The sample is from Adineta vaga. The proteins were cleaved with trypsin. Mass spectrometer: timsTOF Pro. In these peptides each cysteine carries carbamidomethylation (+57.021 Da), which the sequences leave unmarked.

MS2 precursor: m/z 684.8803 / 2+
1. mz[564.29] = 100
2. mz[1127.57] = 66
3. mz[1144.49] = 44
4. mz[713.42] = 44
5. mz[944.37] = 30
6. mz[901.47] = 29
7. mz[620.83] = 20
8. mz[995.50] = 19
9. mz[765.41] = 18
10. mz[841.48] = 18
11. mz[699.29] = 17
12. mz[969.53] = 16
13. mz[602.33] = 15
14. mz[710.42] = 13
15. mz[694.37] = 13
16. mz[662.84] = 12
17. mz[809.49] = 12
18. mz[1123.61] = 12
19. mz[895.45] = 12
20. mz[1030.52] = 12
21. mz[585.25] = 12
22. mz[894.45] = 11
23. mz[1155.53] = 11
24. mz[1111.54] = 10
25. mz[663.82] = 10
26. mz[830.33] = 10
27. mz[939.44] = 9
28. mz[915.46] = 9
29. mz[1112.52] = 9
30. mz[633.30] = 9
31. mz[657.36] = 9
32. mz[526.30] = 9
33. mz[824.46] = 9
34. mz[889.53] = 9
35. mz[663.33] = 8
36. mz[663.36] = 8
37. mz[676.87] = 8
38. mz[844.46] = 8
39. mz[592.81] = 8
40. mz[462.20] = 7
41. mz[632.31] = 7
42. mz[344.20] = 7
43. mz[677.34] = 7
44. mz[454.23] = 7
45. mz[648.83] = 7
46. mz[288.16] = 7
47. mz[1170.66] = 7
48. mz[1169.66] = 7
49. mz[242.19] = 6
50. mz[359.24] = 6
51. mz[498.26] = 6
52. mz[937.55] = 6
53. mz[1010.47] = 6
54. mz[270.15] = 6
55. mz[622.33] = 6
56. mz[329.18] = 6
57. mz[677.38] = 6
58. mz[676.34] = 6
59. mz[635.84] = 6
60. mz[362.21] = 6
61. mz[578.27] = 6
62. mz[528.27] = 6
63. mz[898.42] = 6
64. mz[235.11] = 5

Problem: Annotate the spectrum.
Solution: 602.33: y5 | 844.46: y7 +EL | 901.47: y8 +G | 1030.52: y9 +E | 1127.57: y10 +P | 564.29: y10^2 | 620.83: y11^2 +L | 242.19: b2 +KL | 824.46: b8 | 528.27: y4-NH3

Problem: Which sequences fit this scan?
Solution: KLPEGELGQEIR [0.99]

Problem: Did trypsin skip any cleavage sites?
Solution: 1 missed, following K1.

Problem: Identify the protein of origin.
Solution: Eukaryotic translation initiation factor 5A (IZO911_LOCUS30559, A0A818LRE1, Adineta steineri), residues 124 to 135 (not unique: other genes encoding it, 5).

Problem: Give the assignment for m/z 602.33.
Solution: It is y5 at m/z 602.33: the last 5 residues (GQEIR), charge 1+.

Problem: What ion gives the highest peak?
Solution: For m/z 564.29, the assignment is y10^2: the last 10 residues (PEGELGQEIR), charge 2+.